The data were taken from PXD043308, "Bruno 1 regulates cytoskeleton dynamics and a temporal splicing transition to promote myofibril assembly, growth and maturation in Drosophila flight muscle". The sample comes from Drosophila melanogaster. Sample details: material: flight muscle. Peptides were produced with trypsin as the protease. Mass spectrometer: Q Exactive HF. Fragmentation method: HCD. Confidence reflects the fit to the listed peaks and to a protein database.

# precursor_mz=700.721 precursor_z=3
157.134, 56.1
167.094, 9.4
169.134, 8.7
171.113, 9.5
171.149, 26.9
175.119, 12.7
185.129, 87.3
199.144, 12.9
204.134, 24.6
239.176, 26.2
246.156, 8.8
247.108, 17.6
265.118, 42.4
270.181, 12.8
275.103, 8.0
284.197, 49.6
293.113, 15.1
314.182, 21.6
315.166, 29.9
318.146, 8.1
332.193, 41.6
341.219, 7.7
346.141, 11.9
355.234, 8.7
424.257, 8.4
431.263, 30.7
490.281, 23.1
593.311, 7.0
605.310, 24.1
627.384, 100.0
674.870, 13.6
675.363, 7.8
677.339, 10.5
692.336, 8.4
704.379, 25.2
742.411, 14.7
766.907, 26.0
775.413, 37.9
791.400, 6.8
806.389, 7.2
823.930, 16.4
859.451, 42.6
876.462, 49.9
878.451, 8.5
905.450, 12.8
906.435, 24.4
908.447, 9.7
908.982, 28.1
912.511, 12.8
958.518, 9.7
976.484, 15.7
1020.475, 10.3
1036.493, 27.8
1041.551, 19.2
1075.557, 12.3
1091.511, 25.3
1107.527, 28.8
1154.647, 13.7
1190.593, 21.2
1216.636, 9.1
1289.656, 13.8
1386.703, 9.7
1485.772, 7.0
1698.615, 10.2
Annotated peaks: a2 = 157.134, internal AV = 171.113, internal VV-CO = 171.149, b2 = 185.129, internal VV = 199.144, y2 = 204.134, internal AVV = 270.181, b3 = 284.197, y3-H2O = 314.182, y3-NH3 = 315.166, y3 = 332.193, internal AVVA = 341.219, internal PVVQ = 424.257, y4 = 431.263, y6 = 627.384, y12++ = 674.870, internal PSH(cam)LEA = 692.336, y7 = 742.411, y14++ = 766.907, y15++ = 823.930, y16++ = 859.451, y17++ = 908.982, y9 = 912.511, y18++ = 958.518, y10 = 1041.551, y11 = 1154.647
Ranking: {"LAVVANPSH(cam)LEAVDPVVQGK": 0.90}
Intensity explained: 54% | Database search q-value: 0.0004 | Taxon: Drosophila melanogaster | Precursor neutral mass: 2099.141 Da